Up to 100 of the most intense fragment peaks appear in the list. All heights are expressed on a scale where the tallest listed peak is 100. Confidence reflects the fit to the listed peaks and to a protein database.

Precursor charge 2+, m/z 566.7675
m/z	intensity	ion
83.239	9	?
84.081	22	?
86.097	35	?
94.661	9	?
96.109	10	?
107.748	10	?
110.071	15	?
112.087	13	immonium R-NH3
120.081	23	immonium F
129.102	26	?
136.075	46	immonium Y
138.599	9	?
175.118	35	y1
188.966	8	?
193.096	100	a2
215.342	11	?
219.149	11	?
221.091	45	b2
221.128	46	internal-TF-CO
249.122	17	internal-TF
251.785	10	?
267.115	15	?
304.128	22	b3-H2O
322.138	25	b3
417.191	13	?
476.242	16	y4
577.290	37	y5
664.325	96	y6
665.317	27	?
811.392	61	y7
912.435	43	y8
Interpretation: GYTFSTTAER, 99%
PTMs: none
Chemical formula: C49H73N13O18
Calculated mass: 1131.5197 Da
Precursor error: +0.7 ppm
Matched intensity: 72%
Backbone bonds with an ion: 6 of 9
From protein: Actin, gamma (ASPBRDRAFT_46489, A0A1L9UBY1)
Residues: 197-206
Species: Aspergillus brasiliensis

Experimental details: Derived from Aspergillus brasiliensis CBS 101740. Sample conditions: strain: CBS 101740; material: conidia; treatment: pulsed light; dose: 1.24 J/cm2. Proteins were subjected to digestion with trypsin. Source instrument: Q Exactive HF.